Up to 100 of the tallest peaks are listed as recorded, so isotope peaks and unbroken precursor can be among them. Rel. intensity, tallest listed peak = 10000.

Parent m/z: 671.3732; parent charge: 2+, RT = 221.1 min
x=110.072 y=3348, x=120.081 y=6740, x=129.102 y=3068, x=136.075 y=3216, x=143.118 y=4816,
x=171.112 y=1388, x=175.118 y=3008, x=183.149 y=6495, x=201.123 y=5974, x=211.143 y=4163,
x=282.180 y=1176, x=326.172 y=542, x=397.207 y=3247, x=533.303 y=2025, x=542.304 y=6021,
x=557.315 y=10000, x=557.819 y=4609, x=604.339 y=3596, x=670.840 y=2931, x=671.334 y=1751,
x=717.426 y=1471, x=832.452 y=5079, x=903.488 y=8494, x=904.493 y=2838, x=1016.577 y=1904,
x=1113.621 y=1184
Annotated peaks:
143.118	int(AV-CO)
171.112	int(AV)
175.118	y(1)
183.149	int(LP-CO)
201.123	a(2)
211.143	int(LP)
282.180	int(PLA)
326.172	b(3)
397.207	int(PLAD)
533.303	y(5)
557.315	y(11)++
557.819	y(11)++ 13C
604.339	y(6)
717.426	y(7)
832.452	y(8)
903.488	y(9)
904.493	y(9) 13C
1016.577	y(10)
1113.621	y(11)
Assignment: DLPLADLASAVTR [55%]; alternatively DLPLADLASAISR [20%]; alternatively DLPLADLATAVSR [20%]
The fragments do not clearly separate these candidates.
Precursor neutral mass: 1340.732 Da

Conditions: This one is from Pseudomonas putida KT2440. Protease: trypsin. The spectra were recorded on LTQ Orbitrap XL.